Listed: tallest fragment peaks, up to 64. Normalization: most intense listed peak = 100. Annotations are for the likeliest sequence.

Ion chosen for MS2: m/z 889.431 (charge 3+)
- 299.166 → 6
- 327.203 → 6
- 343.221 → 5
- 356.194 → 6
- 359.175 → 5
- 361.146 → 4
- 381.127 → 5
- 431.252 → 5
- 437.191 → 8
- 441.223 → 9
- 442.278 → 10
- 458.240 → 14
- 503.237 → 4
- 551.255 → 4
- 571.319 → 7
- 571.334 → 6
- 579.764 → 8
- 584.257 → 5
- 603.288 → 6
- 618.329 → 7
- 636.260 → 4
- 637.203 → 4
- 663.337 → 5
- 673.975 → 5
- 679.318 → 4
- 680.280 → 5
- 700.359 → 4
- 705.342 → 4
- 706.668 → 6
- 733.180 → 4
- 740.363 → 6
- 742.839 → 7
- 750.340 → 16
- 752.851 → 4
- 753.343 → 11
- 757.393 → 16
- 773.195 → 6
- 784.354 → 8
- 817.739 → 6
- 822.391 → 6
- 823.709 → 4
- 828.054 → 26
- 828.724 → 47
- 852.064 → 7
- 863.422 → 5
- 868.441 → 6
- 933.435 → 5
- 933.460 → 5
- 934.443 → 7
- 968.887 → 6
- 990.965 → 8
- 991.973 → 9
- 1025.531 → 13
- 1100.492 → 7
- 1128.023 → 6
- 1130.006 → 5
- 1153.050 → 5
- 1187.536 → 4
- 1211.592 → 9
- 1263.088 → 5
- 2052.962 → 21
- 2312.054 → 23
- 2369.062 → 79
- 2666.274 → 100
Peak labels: y_7 = 750.340, y_10^2+ +HDV = 551.255, y_11^2+ +G = 579.764, y_13^2+ +AQ = 679.318, y_14^2+ +F = 752.851, y_17^2+ +TFL = 933.435, y_21^2+ = 1128.023, y_22 +G = 2312.054, y_23 +G = 2369.062, y_24^3+ +I = 828.054, b_9-NH3 = 784.354, b_24-NH3^2+ = 1187.536, prec = 2666.274
Sequence: LAIGGGM[Oxidation]ANTFLFAQGHDVGGSLC[Carbamidomethyl]EK (fairly confident)
Mods: oxidation on M7 and carbamidomethylation on C24
Chemical formula: C115H180N32O37S2
Explained intensity: 43%
Backbone bonds with an ion: 10 of 25
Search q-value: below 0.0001
From protein: Phosphoglycerate kinase (pgk, B8H4J9)
Species: Caulobacter vibrioides
Measured neutral mass: 2665.271 Da
Stretches of unproven order: L1-A2, G6-N9, T10-L12, A14-Q15, H17-V19, G20-K26

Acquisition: The sample was sourced from Caulobacter vibrioides NA1000. Conditions of this sample: strain: NA1000; material: whole cells. Digestion protease: trypsin. Spectra from timsTOF Pro.